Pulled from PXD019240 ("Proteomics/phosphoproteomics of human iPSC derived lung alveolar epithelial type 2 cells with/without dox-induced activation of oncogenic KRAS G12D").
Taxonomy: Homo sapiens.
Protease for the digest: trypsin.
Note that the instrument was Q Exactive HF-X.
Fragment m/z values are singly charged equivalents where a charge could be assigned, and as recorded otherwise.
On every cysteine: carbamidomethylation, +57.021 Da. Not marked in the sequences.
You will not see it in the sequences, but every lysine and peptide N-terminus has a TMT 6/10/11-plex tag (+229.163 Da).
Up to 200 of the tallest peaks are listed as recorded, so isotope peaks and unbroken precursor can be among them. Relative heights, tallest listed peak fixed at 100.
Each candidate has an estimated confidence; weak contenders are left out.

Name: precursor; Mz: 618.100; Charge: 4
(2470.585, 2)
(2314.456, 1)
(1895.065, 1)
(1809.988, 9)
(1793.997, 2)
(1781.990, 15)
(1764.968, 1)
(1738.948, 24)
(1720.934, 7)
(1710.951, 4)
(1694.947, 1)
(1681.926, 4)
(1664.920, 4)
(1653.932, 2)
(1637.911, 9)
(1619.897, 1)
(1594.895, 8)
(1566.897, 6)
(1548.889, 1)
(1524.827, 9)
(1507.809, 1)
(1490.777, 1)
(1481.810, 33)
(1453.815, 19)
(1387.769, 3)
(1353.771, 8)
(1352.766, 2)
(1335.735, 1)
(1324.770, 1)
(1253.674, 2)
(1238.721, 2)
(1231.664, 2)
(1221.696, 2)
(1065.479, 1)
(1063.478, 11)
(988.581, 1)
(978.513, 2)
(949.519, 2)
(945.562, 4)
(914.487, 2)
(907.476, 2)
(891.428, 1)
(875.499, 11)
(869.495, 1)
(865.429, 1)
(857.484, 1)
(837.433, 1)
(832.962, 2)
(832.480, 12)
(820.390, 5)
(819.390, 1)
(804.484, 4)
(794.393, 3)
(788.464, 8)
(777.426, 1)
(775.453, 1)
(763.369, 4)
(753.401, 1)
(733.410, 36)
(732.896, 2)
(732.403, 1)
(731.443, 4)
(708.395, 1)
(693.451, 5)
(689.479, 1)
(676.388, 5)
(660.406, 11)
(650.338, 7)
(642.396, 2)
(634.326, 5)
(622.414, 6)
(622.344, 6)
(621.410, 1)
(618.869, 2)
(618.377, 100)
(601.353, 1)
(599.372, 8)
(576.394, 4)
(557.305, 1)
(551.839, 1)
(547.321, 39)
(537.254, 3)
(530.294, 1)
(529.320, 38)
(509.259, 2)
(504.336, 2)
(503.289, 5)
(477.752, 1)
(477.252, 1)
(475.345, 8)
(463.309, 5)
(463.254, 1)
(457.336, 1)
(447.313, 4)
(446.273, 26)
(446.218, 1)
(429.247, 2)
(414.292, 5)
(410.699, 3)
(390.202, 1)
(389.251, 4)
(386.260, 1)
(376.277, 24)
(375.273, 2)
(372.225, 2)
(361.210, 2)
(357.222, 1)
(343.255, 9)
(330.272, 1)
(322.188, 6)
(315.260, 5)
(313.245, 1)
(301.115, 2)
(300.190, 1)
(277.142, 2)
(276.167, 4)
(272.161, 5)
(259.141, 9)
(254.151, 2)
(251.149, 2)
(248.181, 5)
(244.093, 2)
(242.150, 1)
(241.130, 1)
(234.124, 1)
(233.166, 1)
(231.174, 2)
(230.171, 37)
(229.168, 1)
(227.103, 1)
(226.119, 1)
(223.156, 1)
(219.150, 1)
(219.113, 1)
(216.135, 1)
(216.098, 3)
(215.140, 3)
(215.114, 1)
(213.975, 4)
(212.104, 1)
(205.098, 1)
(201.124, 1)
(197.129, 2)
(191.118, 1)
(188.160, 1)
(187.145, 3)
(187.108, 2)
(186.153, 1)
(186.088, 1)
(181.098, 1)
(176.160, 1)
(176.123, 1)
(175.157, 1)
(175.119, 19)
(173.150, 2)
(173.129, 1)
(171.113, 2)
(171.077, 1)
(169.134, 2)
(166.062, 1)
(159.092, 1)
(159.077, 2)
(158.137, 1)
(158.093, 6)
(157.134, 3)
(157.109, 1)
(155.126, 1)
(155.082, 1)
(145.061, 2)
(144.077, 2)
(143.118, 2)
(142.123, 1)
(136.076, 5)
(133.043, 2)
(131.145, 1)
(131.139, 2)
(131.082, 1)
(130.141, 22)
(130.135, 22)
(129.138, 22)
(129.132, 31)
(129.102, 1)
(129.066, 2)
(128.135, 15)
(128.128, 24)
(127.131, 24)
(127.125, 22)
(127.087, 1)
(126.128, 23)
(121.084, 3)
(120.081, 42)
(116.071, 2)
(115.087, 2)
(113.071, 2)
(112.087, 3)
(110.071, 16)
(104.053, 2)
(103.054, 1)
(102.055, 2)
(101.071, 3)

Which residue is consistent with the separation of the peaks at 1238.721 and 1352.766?
Gap 114.045: asparagine (N), residue mass 114.043.

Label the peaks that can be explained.
m/z 175.119: y1 +R
m/z 276.167: y2 +T
m/z 389.251: y3 +L
m/z 446.273: y4 +G
m/z 547.321: y5 +T
m/z 660.406: y6 +L
m/z 731.443: y7 +A
m/z 788.464: y8 +G
m/z 875.499: y9 +S
m/z 988.581: y10 +L
m/z 1231.664: y12 +NE
m/z 1387.769: y13 +R
m/z 1524.827: y14 +H
m/z 1637.911: y15 +L
m/z 1793.997: y17 +GV
m/z 343.255: b1 +L
m/z 414.292: b2 +A
m/z 529.320: b3 +D
m/z 676.388: b4 +F
m/z 733.410: b5 +G
m/z 832.480: b6 +V
m/z 945.562: b7 +L
m/z 1238.721: b9 +HR
m/z 1352.766: b10 +N
m/z 1481.810: b11 +E
m/z 1594.895: b12 +L
m/z 1681.926: b13 +S
m/z 1738.948: b14 +G
m/z 1809.988: b15 +A
m/z 157.109: y1-H2O
m/z 158.093: y1-NH3
m/z 259.141: y2-NH3
m/z 372.225: y3-NH3
m/z 429.247: y4-NH3
m/z 530.294: y5-NH3
m/z 642.396: y6-H2O
m/z 357.222: y7-H2O^2+
m/z 857.484: y9-H2O
m/z 1507.809: y14-NH3
m/z 1619.897: y15-H2O
m/z 1221.696: b9-NH3
m/z 1335.735: b10-NH3
m/z 732.403: b11-H2O^2+
m/z 732.896: b11-NH3^2+
m/z 832.962: b13-NH3^2+
m/z 1720.934: b14-H2O
m/z 315.260: a1
m/z 804.484: a6
m/z 1324.770: a10
m/z 1453.815: a11
m/z 1566.897: a12
m/z 1653.932: a13
m/z 1710.951: a14
m/z 1781.990: a15
m/z 101.071: int(GA-CO)
m/z 129.066: int(GA)
m/z 131.082: int(TG-CO)
m/z 143.118: int(GL-CO)
m/z 145.061: int(SG)
m/z 159.077: int(TG)
m/z 171.113: int(GL)
m/z 173.129: int(LS-CO)
m/z 187.145: int(LT-CO)
m/z 197.129: int(LT-H2O)
m/z 201.124: int(LS)
m/z 205.098: int(FG)
m/z 215.140: int(LT)
m/z 216.098: int(SGA)
m/z 223.156: int(LH-CO)
m/z 242.150: int(GAL)
m/z 244.093: int(NE)
m/z 251.149: int(LH)
m/z 254.151: int(LTG-H2O)
m/z 272.161: int(LTG)
m/z 537.254: int(HRNE)
m/z 102.055: E immonium
m/z 110.071: H immonium
m/z 112.087: R-NH3 immonium
m/z 120.081: F immonium
m/z 230.171: intact tag
m/z 126.128: reporter
m/z 127.125: reporter
m/z 127.131: reporter
m/z 128.128: reporter
m/z 128.135: reporter
m/z 129.132: reporter
m/z 129.138: reporter
m/z 130.135: reporter
m/z 130.141: reporter
m/z 131.139: reporter
m/z 131.145: reporter
m/z 121.084: F immonium 13C
m/z 176.123: y1 13C
m/z 231.174: intact tag 13C

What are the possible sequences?
1. LADFGVLHRNELSGALTGLTR: 0.99

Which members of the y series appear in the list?
y1, y2, y3, y4, y5, y6, y7, y8, y9, y10, y12, y13, y14, y15 and y17.

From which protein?
Threonine--tRNA ligase 1, cytoplasmic (TARS1, P26639), residues 434 to 454.